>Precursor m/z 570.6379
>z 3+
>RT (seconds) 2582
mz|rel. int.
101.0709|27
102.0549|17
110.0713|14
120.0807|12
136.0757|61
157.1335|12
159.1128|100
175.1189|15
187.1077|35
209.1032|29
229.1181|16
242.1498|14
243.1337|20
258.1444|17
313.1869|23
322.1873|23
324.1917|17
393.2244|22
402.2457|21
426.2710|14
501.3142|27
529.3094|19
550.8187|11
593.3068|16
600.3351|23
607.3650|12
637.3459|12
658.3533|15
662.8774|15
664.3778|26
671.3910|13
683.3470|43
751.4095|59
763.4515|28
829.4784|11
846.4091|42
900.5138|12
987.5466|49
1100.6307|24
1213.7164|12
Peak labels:
mz,ion
101.0709,a2+
102.0549,imm. E
136.0757,imm. Y
175.1189,y1+
402.2457,y3+
501.3142,y4+
664.3778,y5+
683.3470,b7+
751.4095,y6+
846.4091,b8+
Potential peptides:
#1 AGRPTAEYLSYVLNR (confidence 0.99)
Modified residues: none; Molecular formula: C76H120N22O23; Theoretical neutral mass: 1708.8897 Da; Matched intensity: 35%; Bond coverage: 7 of 14; Measured neutral mass: 1708.892 Da
Apparently also in the isolation window: AHLAPFVPGHSVVQIEGM(ox)LTR, charge 4, m/z 569.56; its peaks: b2+ 209.1032, b3+ 322.1873, b4+ 393.2244, y5+ 593.3068, b6+ 637.3459

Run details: Digestion protease: trypsin. MS/MS on Orbitrap Exploris 480, fragmentation by HCD.